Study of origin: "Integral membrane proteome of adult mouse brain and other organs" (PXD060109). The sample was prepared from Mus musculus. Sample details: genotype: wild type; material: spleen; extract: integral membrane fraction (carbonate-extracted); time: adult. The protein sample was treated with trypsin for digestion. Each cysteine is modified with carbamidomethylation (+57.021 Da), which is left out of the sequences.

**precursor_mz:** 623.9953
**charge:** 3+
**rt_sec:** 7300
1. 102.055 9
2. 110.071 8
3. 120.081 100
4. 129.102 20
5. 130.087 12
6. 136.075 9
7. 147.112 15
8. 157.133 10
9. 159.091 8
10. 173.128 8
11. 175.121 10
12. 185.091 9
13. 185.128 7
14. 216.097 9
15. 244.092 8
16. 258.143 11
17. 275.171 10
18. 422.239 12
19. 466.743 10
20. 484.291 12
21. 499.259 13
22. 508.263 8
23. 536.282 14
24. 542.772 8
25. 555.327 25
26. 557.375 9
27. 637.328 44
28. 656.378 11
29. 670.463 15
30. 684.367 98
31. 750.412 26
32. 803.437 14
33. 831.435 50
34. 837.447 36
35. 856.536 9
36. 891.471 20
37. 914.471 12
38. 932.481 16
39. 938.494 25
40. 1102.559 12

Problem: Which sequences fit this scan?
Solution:
1) DRLVAEFTTSLTNFQK 99%

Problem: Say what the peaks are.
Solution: 147.11 y1; 275.17 y2; 422.24 y3; 536.28 y4; 637.33 y5; 750.41 y6; 837.45 y7; 938.49 y8; 484.29 b4; 555.33 b5; 684.37 b6; 831.44 b7; 932.48 b8; 466.74 b8^2; 129.10 y1-H2O; 130.09 y1-NH3; 258.14 y2-NH3; 914.47 b8-H2O; 508.26 b9-H2O^2; 1102.56 b10-H2O; 803.44 a7; 216.10 int. TN; 102.06 immonium E; 120.08 immonium F

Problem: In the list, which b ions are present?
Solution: b4, b5, b6, b7 and b8.

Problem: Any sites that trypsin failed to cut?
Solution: Missed cleavages: 1; C-terminal to R2.

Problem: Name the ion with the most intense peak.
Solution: The signal at m/z 120.081 corresponds to immonium F, namely the immonium ion of phenylalanine.

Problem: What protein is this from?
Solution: Syntaxin-7 (Stx7, O70439), residues 91 to 106.